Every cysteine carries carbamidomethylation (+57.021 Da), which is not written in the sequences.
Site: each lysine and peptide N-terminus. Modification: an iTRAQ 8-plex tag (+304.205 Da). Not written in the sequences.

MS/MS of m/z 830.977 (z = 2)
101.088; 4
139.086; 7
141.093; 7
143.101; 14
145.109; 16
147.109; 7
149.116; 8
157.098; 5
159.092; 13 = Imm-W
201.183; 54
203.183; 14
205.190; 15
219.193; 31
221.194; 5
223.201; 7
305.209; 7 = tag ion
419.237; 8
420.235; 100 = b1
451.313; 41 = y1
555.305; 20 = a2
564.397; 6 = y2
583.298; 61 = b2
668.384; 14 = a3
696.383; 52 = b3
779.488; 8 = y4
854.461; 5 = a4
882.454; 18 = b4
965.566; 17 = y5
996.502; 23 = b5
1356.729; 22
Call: DYIWNTLK
Conf.: firm, 99%
Modified residues: only the fixed ones | Chemical formula: C64[13C]14H121N17[15N]2O20 | Theoretical neutral mass: 1659.9446 Da | Matched intensity: 63% | Bond coverage: 7 of 7 | Organism: Ctenopharyngodon idella | Measured neutral mass: 1659.939 Da

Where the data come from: Protease: trypsin. The measurements were made on Q Exactive.